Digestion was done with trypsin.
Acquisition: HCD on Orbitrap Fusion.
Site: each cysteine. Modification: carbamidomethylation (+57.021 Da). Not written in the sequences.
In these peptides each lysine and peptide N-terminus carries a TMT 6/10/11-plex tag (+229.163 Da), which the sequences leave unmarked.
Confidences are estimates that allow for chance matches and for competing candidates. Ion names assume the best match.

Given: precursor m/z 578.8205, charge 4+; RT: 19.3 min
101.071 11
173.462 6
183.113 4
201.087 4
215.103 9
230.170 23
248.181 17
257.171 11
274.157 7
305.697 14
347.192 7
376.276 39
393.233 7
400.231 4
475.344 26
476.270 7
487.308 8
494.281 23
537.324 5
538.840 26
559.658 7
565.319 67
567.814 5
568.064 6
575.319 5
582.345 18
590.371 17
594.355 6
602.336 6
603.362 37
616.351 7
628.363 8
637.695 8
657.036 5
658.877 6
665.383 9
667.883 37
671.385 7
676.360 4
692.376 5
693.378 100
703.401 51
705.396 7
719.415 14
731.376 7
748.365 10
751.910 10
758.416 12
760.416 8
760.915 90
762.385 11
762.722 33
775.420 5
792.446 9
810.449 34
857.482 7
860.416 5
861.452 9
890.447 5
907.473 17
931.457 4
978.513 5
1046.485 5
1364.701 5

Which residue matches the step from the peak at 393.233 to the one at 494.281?
A gap of 101.048 fits threonine (T), residue mass 101.048.

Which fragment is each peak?
376.276: y1 +K | 475.344: y2 +V | 590.371: y3 +D | 719.415: y4 +E | 538.840: y5²⁺ +K | 603.362: y6²⁺ +E | 667.883: y7²⁺ +E | 703.401: y8²⁺ +A | 760.915: y9²⁺ +D | 810.449: y10²⁺ +V | 393.233: b1 +Y | 494.281: b2 +T | 565.319: b3 +A | 693.378: b4 +Q | 792.446: b5 +V | 907.473: b6 +D | 978.513: b7 +A | 594.355: y6-H2O²⁺ | 658.877: y7-H2O²⁺ | 751.910: y9-H2O²⁺ | 476.270: b2-H2O | 775.420: b5-NH3 | 890.447: b6-NH3 | 537.324: a3 | 665.383: a4 | 201.087: AE internal | 215.103: VD internal | 487.308: EK internal | 602.336: KED internal | 616.351: EEK internal | 731.376: EKED internal | 101.071: imm(Q) | 230.170: intact tag

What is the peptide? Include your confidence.
YTAQVDAEEKEDVK (99%)

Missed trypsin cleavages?
Yes; the enzyme missed 1, after K10.

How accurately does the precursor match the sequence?
Error +0.6 ppm vs. calculated m/z 578.8202.